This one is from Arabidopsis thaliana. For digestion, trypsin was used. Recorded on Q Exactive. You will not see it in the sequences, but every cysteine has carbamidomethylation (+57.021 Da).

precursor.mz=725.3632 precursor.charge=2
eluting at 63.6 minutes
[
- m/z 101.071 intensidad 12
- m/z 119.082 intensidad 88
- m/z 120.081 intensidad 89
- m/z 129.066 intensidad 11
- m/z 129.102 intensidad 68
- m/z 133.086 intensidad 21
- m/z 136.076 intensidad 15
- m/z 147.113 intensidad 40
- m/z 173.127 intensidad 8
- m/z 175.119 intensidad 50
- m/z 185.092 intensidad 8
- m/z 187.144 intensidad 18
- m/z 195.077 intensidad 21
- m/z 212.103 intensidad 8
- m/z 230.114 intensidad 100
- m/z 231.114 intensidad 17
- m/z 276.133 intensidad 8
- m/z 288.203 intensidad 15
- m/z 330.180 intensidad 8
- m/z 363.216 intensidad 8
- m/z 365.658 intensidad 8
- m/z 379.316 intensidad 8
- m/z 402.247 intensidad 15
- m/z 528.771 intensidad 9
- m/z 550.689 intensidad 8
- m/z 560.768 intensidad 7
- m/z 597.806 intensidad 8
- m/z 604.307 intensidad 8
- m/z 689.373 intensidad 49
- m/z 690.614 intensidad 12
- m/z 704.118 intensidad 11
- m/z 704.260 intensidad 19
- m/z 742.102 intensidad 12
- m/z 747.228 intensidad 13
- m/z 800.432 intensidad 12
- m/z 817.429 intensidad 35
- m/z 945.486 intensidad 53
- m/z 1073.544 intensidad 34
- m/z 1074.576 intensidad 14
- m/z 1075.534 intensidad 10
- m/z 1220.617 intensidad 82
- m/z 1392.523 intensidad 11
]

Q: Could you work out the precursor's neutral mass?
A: Multiplying (m/z − 1.00728) by 2 gives a neutral mass of 1448.712 Da.

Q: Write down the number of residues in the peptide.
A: The peptide is 11 residues long.

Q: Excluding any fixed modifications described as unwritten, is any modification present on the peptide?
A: No, there is none to report.

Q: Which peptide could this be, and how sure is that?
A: TQFQQQTWNLR (99%)

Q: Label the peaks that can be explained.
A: Imm-Q = 101.071, Imm-F = 120.081, y1 = 175.119, b2-H2O = 212.103, b2 = 230.114, b2 isotope = 231.114, internal QF = 276.133, y2 = 288.203, y3 = 402.247, y8-NH3++ = 528.771, y5 = 689.373, y6 = 817.429, y7 = 945.486, y8 = 1073.544, y9 = 1220.617

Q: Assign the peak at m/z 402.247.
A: The peak at m/z 402.247 is y3: the last 3 residues (NLR), charge 1+.

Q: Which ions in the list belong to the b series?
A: b2.

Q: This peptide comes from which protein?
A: LRR receptor-like serine/threonine-protein kinase IOS1 (IOS1, Q9C8I6), residues 72 to 82 (other genes whose proteins hold it: 3).